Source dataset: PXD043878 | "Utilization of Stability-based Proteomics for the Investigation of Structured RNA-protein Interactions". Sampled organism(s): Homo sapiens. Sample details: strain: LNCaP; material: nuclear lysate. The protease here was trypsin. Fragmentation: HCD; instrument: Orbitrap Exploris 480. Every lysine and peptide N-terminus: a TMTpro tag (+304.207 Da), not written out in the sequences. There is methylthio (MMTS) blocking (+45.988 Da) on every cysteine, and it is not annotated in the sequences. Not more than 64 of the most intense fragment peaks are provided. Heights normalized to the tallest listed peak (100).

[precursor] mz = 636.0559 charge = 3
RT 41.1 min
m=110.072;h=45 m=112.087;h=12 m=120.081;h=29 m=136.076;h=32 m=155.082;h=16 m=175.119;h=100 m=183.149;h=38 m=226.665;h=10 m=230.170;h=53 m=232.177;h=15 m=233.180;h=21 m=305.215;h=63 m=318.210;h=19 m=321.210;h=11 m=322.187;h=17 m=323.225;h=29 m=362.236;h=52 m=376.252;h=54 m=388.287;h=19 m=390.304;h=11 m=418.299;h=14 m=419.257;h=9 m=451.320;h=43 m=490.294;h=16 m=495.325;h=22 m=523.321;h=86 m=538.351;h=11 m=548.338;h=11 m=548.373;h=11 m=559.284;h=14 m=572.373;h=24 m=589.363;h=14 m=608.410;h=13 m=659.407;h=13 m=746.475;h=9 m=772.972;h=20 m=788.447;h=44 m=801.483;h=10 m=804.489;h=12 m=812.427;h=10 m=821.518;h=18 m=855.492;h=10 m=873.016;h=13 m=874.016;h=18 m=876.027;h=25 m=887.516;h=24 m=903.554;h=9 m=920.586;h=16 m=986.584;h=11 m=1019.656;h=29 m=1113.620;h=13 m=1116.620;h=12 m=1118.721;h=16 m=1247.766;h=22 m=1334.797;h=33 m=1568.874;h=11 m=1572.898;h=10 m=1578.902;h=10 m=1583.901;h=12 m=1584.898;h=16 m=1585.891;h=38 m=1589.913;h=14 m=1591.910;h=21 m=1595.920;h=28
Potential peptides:
#1 GPLSVVEAIEKR | 65%
#2 GPLSVEVAIEKR | 25%
The order of two neighbouring residues is in doubt.
Neutral mass: 1905.146 Da
Ion assignments, assuming the first: 175.119 is y1, 920.586 is y5, 1247.766 is y8, 1334.797 is y9, 772.972 is y11++, 362.236 is b1, 572.373 is b3, 659.407 is b4, 986.584 is b7, 903.554 is y5-NH3, 746.475 is internal AIEK, 112.087 is Imm-R-NH3, 305.215 is whole tag